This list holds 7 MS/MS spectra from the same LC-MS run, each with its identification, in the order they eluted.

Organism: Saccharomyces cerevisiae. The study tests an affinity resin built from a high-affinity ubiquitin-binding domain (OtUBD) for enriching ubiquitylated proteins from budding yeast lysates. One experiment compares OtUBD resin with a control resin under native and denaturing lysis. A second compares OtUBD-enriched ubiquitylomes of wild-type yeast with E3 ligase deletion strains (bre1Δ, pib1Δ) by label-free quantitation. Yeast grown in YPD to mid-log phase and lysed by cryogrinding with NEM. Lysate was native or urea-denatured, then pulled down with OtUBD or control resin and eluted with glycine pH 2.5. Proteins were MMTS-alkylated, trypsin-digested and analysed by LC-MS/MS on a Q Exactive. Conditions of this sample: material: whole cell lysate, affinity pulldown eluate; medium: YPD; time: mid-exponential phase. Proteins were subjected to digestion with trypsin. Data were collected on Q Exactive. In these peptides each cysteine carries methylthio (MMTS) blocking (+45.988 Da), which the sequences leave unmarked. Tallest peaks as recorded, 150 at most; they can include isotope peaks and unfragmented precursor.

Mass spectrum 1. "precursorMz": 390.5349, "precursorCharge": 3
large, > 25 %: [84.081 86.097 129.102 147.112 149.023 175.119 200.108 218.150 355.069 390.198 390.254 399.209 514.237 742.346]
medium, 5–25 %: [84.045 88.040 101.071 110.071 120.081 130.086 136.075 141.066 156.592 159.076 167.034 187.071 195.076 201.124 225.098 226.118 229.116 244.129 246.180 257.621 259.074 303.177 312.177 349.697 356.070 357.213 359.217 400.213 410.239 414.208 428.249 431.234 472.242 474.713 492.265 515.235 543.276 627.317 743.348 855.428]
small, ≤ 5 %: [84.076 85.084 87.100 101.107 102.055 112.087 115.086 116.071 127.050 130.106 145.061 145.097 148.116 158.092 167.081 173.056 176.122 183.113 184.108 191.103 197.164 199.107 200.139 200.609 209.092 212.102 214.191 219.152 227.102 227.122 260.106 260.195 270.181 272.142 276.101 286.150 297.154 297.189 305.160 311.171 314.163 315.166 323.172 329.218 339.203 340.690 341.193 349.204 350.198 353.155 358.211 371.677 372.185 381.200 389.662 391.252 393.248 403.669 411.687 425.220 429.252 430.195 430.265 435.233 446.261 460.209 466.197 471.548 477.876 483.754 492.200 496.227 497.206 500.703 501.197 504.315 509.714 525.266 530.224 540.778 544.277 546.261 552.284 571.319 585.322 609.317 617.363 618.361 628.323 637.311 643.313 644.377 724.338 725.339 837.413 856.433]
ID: ADKIDLDSHR
How sure: confident
Lower-ranked matches: none
Monoisotopic mass: 1168.5836 Da
Precursor error: -0.7 ppm
Cleavages seen: 8 of 9
Measured neutral mass: 1168.583 Da
Order taken from the database: A1-D2
Explained peaks: 84.081 is immonium K-NH3; 85.084 is immonium K-NH3 isotope; 86.097 is immonium L/I; 87.100 is immonium L/I isotope; 88.040 is immonium D; 101.107 is immonium K; 110.071 is immonium H; 112.087 is immonium R-NH3; 156.592 is y2++; 158.092 is y1-NH3; 159.076 is a2; 175.119 is y1; 176.122 is y1 isotope; 187.071 is b2; 191.103 is y3-H2O++; 200.108 is y3++; 200.609 is y3++ isotope; 201.124 is internal ID-CO; 225.098 is internal SH; 229.116 is internal ID; 244.129 is internal DK; 257.621 is y4++; 272.142 is b5++; 297.154 is b3-H2O; 305.160 is y5-H2O++; 312.177 is y2; 314.163 is y5++; 357.213 is internal DKI; 371.677 is y6++; 381.200 is y3-H2O; 399.209 is y3; 400.213 is y3 isotope; 410.239 is b4-H2O; 428.249 is b4; 429.252 is b4 isotope; 472.242 is internal DKID; 483.754 is y8-NH3++; 492.265 is y8++; 496.227 is y4-H2O; 497.206 is y4-NH3; 514.237 is y4; 525.266 is b5-H2O; 540.778 is y9-H2O++; 543.276 is b5; 544.277 is b5 isotope; 627.317 is y5; 628.323 is y5 isotope; 724.338 is y6-H2O; 725.339 is y6-H2O isotope; 742.346 is y6; 743.348 is y6 isotope; 837.413 is y7-H2O; 855.428 is y7; 856.433 is y7 isotope

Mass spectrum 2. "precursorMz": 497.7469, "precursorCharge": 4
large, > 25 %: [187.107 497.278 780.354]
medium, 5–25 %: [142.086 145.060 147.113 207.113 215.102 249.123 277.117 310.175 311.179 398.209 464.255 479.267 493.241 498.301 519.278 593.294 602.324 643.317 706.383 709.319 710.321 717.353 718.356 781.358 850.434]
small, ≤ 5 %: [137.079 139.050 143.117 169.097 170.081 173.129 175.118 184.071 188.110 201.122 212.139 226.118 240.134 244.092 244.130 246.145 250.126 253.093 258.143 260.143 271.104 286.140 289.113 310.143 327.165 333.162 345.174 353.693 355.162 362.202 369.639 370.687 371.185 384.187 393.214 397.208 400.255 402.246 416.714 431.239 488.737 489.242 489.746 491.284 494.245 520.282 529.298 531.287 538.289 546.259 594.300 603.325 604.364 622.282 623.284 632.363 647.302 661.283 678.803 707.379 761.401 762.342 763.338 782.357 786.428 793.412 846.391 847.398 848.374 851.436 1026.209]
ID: RPQHLPDSEKM[Oxidation]DYVEK
How sure: fairly confident
Lower-ranked matches: none
Monoisotopic mass: 1986.9469 Da
Precursor error: +5.8 ppm
Cleavages seen: 5 of 15
Measured neutral mass: 1986.958 Da
Order taken from the database: R1-H4, P6-M11, Y13-E15
Explained peaks: 147.113 is y1; 258.143 is y2-H2O; 260.143 is b4++; 327.165 is y5++; 491.284 is a4; 493.241 is precursor-H2O++++; 519.278 is b4; 520.282 is b4 isotope; 538.289 is y4; 604.364 is a5; 632.363 is b5; 678.803 is y11++
Apparently also in the isolation window: GSGSIEAM[Oxidation]VK, 2+, precursor 497.75. Ions: 145.060 is b2; 289.113 is b4; 393.214 is y3; 464.255 is y4; 593.294 is y5; 706.383 is y6; 793.412 is y7; 850.434 is y8

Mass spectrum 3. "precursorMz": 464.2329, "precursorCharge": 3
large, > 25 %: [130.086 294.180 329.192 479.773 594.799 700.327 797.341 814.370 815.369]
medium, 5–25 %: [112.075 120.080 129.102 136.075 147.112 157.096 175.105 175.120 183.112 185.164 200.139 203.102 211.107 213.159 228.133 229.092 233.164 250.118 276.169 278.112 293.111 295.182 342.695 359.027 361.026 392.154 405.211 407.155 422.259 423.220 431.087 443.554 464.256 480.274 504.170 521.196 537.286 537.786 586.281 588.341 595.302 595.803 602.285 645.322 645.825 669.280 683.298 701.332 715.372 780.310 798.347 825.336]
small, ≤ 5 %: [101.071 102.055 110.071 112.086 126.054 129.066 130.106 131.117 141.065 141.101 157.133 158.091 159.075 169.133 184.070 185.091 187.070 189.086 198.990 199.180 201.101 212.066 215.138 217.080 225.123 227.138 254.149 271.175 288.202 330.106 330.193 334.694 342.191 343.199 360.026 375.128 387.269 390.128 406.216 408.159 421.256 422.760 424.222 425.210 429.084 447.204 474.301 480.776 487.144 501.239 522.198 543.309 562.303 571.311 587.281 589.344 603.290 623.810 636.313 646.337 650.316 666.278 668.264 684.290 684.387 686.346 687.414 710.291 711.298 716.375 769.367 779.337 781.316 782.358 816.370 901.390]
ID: TTDDDRVNSVLR
How sure: fairly confident
Lower-ranked matches: none
Monoisotopic mass: 1389.6848 Da
Precursor error: -5.7 ppm
Cleavages seen: 11 of 11
Measured neutral mass: 1389.677 Da
Order taken from the database: none
Explained peaks: 112.086 is immonium R-NH3; 158.091 is y1-NH3; 175.105 is a2; 175.120 is y1; 185.091 is b2-H2O; 203.102 is b2; 271.175 is y2-NH3; 288.202 is y2; 387.269 is y3; 422.259 is y7++; 422.760 is y7++ isotope; 474.301 is y4; 479.773 is y8++; 480.274 is y8++ isotope; 480.776 is y8++ 2nd isotope; 537.286 is y9++; 537.786 is y9++ isotope; 571.311 is y5-NH3; 586.281 is y10-NH3++; 588.341 is y5; 589.344 is y5 isotope; 594.799 is y10++; 595.302 is y10++ isotope; 595.803 is y10++ 2nd isotope; 636.313 is y11-H2O++; 645.322 is y11++; 645.825 is y11++ isotope; 687.414 is y6

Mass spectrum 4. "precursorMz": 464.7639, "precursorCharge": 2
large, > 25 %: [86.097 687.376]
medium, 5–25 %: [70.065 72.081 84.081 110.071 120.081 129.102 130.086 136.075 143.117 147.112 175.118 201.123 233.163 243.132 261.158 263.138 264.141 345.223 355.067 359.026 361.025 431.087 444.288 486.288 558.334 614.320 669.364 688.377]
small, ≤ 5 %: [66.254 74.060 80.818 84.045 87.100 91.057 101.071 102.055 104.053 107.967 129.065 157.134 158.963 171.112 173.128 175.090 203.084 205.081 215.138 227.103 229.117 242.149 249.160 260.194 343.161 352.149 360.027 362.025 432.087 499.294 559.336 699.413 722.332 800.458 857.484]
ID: AGIENVGIR
How sure: confident
Lower-ranked matches: none
Monoisotopic mass: 927.5138 Da
Precursor error: -0.6 ppm
Cleavages seen: 7 of 8
Measured neutral mass: 927.513 Da
Order taken from the database: G7-I8
Explained peaks: 72.081 is immonium V; 84.045 is immonium E-H2O; 86.097 is immonium L/I; 87.100 is immonium L/I isotope; 101.071 is a2; 102.055 is immonium E; 129.065 is b2; 143.117 is internal GI-CO; 171.112 is internal GI; 175.118 is y1; 215.138 is internal IE-CO; 242.149 is b3; 243.132 is internal IE; 343.161 is internal ENV; 345.223 is y3; 444.288 is y4; 558.334 is y5; 559.336 is y5 isotope; 669.364 is y6-H2O; 687.376 is y6; 688.377 is y6 isotope; 800.458 is y7; 857.484 is y8

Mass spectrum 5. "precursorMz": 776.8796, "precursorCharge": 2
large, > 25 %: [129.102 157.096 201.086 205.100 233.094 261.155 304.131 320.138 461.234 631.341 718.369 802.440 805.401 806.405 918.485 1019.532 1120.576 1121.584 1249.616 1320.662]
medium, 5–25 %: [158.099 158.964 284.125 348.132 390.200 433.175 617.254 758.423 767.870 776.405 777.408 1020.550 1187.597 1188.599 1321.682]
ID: TMAETTISSGLAENK
How sure: confident
Lower-ranked matches: none
Monoisotopic mass: 1551.7450 Da
Precursor error: -0.3 ppm
Cleavages seen: 11 of 14
Measured neutral mass: 1551.745 Da
Order taken from the database: T1-M2, G10-L11, N14-K15
Explained peaks: 129.102 is y1-H2O; 201.086 is internal AE; 205.100 is a2; 233.094 is b2; 261.155 is y2; 304.131 is b3; 390.200 is y3; 433.175 is b4; 461.234 is y4; 617.254 is b6-H2O; 631.341 is y6; 718.369 is y7; 767.870 is precursor-H2O++; 805.401 is y8; 806.405 is y8 isotope; 918.485 is y9; 1019.532 is y10; 1120.576 is y11; 1121.584 is y11 isotope; 1249.616 is y12; 1320.662 is y13

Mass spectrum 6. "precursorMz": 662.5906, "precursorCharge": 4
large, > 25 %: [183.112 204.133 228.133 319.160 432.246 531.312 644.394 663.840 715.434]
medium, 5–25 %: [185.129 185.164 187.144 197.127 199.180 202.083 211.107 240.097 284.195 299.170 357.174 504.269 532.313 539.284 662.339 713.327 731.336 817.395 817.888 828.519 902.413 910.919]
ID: INALNEHQLSTHDMNTLALVIDGK
How sure: fairly confident
Lower-ranked matches: none
Monoisotopic mass: 2646.3435 Da
Precursor error: -3.9 ppm
Cleavages seen: 9 of 23
Measured neutral mass: 2646.333 Da
Order taken from the database: I1-N2, L4-T16, G23-K24
Explained peaks: 185.129 is internal AL; 204.133 is y2; 211.107 is b2-NH3; 228.133 is b2; 284.195 is internal ALV; 299.170 is b3; 319.160 is y3; 357.174 is internal LNE; 432.246 is y4; 531.312 is y5; 532.313 is y5 isotope; 644.394 is y6; 715.434 is y7; 828.519 is y8

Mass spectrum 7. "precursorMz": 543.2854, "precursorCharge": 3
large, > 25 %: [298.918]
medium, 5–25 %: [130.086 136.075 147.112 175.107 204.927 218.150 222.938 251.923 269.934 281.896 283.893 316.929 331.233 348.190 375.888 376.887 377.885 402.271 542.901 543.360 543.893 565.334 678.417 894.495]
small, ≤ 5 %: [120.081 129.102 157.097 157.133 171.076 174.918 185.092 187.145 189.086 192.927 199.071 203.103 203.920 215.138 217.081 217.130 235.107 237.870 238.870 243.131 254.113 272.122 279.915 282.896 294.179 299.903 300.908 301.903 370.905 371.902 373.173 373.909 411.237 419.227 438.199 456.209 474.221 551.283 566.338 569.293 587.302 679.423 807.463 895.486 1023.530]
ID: TTSTTLESELYAIAK
How sure: confident
Lower-ranked matches: none
Monoisotopic mass: 1626.8352 Da
Precursor error: -0.5 ppm
Cleavages seen: 10 of 14
Measured neutral mass: 1626.834 Da
Order taken from the database: S3-L6
Explained peaks: 129.102 is y1-H2O; 130.086 is y1-NH3; 136.075 is immonium Y; 147.112 is y1; 175.107 is a2; 185.092 is b2-H2O; 203.103 is b2; 218.150 is y2; 272.122 is b3-H2O; 331.233 is y3; 348.190 is internal LYA; 373.173 is b4-H2O; 402.271 is y4; 419.227 is internal YAIA; 474.221 is b5-H2O; 565.334 is y5; 566.338 is y5 isotope; 587.302 is b6-H2O; 678.417 is y6; 679.423 is y6 isotope; 807.463 is y7; 894.495 is y8; 1023.530 is y9